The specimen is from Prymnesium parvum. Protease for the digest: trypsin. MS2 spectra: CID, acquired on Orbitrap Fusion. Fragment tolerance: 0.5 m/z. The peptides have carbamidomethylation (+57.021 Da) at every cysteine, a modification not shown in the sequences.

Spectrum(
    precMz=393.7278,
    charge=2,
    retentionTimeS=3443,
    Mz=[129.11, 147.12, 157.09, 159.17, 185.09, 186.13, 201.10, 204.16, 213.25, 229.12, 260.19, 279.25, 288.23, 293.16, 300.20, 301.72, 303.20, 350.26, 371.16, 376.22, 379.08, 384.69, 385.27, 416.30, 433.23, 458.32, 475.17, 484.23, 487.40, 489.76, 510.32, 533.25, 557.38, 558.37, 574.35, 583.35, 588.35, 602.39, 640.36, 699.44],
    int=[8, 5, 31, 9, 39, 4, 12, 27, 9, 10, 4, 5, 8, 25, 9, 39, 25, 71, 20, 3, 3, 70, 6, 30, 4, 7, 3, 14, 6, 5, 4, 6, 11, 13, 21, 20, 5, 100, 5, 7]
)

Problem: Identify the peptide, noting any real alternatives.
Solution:
1) SPWLVGK - 99%

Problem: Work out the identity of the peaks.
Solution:
y5 602.39
y6++ 350.26
precursor-H2O++ 384.69
b2 185.09
y5++ 301.72
a2 157.09
y4 416.30
y2 204.16
y3 303.20
b5 583.35
b3 371.16
b4 484.23
immonium W 159.17
y1-H2O 129.11
y6 699.44
b6 640.36
y1 147.12